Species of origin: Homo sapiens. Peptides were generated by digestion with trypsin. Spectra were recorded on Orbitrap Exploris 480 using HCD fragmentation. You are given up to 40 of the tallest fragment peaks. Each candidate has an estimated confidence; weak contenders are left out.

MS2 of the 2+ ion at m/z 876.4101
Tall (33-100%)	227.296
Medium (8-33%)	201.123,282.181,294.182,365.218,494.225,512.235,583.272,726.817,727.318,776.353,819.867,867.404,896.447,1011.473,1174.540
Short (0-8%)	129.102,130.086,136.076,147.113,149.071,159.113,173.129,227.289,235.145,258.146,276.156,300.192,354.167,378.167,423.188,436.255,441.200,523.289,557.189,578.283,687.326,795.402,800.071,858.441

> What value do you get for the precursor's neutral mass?
1750.806 Da, i.e. (m/z − 1.00728) × 2.

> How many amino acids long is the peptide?
14 residues.

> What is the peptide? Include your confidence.
ISVYDYDTFTRDEK [near certain]

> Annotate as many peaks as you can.
129.102 y1-18, 130.086 y1-17, 136.076 Imm-Y, 147.113 y1, 173.129 a2, 201.123 b2, 258.146 y2-18, 276.156 y2, 282.181 b3-18, 300.192 b3, 378.167 int VYD, 557.189 int YDYD, 578.283 b5, 726.817 y11^2, 727.318 y11^2 M+1, 776.353 y12^2, 795.402 y6, 819.867 y13^2, 867.404 parent-18^2, 896.447 y7, 1011.473 y8, 1174.540 y9